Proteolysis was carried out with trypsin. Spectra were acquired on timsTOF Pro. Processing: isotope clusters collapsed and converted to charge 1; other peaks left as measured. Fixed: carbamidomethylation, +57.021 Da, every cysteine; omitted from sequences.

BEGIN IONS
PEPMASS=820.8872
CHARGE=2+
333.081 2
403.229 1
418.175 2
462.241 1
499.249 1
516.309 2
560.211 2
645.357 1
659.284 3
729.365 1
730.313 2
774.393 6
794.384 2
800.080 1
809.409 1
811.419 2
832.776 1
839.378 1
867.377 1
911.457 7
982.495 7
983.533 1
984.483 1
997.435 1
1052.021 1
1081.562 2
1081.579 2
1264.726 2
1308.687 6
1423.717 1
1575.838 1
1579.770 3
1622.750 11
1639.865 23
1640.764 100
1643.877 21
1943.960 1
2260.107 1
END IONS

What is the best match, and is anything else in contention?
CGDLNVAHEEIDLR [0.99]

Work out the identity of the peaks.
403.229 y3; 516.309 y4; 645.357 y5; 774.393 y6; 911.457 y7; 982.495 y8; 1081.562 y9; 1308.687 y11; 1423.717 y12; 333.081 b3; 560.211 b5; 659.284 b6; 730.313 b7; 867.377 b8; 839.378 a8; 1640.764 precursor

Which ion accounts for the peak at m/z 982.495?
m/z 982.495 is assigned as y8, that is, the last 8 residues (AHEEIDLR), charge 1+.

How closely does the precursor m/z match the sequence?
The error is -1.6 ppm, given a calculated m/z of 820.8885.

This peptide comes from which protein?
DNA repair nuclease/redox regulator APEX1 (Apex1, P28352), residues 207 to 220.

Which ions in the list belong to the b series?
b3, b5, b6, b7 and b8.